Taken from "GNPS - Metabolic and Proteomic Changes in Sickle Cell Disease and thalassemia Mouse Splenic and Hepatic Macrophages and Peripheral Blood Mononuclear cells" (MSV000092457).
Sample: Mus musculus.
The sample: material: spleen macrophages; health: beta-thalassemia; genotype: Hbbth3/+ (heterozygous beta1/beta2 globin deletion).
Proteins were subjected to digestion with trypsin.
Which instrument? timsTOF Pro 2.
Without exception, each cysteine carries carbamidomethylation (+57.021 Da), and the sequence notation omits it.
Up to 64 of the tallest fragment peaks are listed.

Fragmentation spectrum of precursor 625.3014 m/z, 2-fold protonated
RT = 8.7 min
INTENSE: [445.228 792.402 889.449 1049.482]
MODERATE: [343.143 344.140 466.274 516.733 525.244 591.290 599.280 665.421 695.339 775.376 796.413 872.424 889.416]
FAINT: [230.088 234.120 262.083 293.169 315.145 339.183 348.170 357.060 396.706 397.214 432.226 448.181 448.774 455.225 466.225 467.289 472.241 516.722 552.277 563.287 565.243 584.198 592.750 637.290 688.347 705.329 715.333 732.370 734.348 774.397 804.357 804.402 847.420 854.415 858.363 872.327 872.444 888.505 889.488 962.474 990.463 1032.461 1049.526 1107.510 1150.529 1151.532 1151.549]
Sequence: VTCPPNDKYR
Confidence in the match: 0.99
Mods: only the fixed ones
Mass error: -3.1 ppm
Intensity explained: 68%
Bond coverage: 6 of 9
Protein match: Myeloperoxidase (Mpo, P11247)
Residues: 139-148
Order not fixed by the main ion series: N6-D7, K8-R10
Peaks accounted for:
y7	889.45
y7++	445.23
y6	792.40
y8	1049.48
b3-H2O	343.14
y5	695.34
y3	466.27
y8++	525.24
y7-NH3	872.42
y8-NH3++	516.73
y6-NH3	775.38
y6++	396.71
y8-NH3	1032.46
y5++	348.17
internal TC	262.08
internal PNDK	455.23
internal PPNDK	552.28
y9 M+1	1151.53
y6-H2O	774.40
y4-H2O	563.29
y9	1150.53